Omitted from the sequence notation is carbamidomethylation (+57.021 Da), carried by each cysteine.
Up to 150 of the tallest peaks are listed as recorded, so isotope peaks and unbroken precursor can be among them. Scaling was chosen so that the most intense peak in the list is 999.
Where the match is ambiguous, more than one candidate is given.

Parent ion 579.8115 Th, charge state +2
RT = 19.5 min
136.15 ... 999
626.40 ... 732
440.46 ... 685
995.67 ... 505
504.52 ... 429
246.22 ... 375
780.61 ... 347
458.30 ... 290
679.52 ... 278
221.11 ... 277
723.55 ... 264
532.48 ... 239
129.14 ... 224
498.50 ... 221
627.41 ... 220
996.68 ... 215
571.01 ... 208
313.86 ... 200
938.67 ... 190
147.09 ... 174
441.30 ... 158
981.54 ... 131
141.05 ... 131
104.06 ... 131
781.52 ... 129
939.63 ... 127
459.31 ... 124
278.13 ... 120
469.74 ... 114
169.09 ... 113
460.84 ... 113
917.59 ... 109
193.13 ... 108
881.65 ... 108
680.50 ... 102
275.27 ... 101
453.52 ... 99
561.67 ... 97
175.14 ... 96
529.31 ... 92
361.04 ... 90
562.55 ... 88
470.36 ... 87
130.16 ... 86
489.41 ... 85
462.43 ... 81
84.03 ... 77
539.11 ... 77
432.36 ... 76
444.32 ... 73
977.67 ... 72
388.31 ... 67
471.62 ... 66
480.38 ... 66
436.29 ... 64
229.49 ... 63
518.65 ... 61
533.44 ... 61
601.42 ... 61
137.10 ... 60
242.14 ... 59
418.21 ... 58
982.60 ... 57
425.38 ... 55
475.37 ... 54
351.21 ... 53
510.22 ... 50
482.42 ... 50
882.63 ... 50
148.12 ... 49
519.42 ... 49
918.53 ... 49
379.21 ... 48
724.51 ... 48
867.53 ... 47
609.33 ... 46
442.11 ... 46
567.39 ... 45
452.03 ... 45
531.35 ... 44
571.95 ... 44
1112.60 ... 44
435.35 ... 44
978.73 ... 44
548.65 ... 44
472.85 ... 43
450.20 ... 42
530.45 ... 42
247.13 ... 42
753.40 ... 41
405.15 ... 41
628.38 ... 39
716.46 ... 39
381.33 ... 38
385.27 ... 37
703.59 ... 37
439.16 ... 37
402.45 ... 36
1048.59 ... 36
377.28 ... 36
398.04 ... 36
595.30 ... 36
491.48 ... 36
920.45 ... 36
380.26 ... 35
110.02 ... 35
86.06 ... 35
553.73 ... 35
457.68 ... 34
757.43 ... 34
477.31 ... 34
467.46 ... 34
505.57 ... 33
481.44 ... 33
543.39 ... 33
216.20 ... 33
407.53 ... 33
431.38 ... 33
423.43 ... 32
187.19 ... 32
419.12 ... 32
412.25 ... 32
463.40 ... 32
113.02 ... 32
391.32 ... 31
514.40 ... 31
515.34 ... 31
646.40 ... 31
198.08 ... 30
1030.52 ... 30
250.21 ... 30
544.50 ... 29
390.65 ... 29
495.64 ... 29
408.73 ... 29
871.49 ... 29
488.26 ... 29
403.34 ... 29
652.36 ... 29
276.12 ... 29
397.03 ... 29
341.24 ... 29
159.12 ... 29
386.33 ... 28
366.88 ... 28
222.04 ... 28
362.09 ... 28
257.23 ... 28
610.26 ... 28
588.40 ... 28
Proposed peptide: YGGTTFGSIKK
Confidence in the match: firm
Next best: nothing close
PTMs: none
Mass error: +0.3 ppm
Intensity explained: 31%
Protein match: MC family transporter, putative (TGME49_208790, A0A125YYK4)
Position in protein: 73-83
Species: Toxoplasma gondii
Neutral mass: 1157.608 Da
Residues whose order the peaks leave open: none
Fragment annotation: 147.09 -> y1, 275.27 -> y2, 388.31 -> y3, 475.37 -> y4, 532.48 -> y5, 679.52 -> y6, 780.61 -> y7, 881.65 -> y8, 938.67 -> y9, 995.67 -> y10, 498.50 -> y10++, 221.11 -> b2, 278.13 -> b3, 379.21 -> b4, 480.38 -> b5, 627.41 -> b6, 129.14 -> y1-H2O, 514.40 -> y5-H2O, 977.67 -> y10-H2O, 753.40 -> b8-H2O, 193.13 -> a2, 250.21 -> a3, 571.01 -> precursor-H2O++, 533.44 -> y5 13C, 628.38 -> b6 13C, 680.50 -> y6 13C, 781.52 -> y7 13C, 882.63 -> y8 13C, 939.63 -> y9 13C, 996.68 -> y10 13C

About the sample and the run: The sample is from Toxoplasma gondii. Peptides were produced with trypsin as the protease. The peptides were measured on Orbitrap Eclipse. Low-resolution MS/MS; allow 0.5 m/z on fragment masses.